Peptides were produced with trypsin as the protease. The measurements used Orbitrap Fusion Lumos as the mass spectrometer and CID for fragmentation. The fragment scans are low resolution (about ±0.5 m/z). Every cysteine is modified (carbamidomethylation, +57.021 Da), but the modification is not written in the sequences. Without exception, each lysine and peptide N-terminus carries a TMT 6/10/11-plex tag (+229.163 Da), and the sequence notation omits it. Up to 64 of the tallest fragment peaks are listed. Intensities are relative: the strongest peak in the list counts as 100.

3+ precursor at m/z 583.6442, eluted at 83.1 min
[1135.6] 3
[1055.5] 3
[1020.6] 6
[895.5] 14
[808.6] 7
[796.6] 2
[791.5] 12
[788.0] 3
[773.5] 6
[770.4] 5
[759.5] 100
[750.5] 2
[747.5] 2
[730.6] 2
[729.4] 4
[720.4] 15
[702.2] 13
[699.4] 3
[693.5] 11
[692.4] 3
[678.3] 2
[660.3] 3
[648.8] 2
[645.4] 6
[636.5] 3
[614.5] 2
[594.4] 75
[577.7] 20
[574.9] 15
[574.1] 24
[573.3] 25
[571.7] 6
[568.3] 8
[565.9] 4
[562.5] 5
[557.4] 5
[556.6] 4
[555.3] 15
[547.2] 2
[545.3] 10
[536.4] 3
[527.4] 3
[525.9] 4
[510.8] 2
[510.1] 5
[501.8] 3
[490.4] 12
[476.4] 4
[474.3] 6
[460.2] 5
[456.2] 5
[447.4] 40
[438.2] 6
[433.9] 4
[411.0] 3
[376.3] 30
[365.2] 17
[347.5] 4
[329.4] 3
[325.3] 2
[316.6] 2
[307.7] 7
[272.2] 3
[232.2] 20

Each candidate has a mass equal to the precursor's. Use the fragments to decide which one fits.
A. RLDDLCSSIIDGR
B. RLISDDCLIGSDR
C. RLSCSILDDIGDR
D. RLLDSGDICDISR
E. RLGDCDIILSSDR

A, that is, RLDDLCSSIIDGR.

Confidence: high, 99%
Peak identities: 232.2 (y2+), 365.2 (b4++ or y7-H2O++), 460.2 (y4+), 545.3 (b7++), 555.3 (y5-H2O+), 568.3 (y10++), 573.3 (y5+), 577.7 (precursor-H2O+++), 614.5 (b3+), 645.4 (b9++), 660.3 (y6+), 702.2 (b10++), 747.5 (y7+), 759.5 (b11++), 788.0 (b12++), 1020.6 (y9+), 1135.6 (y10+)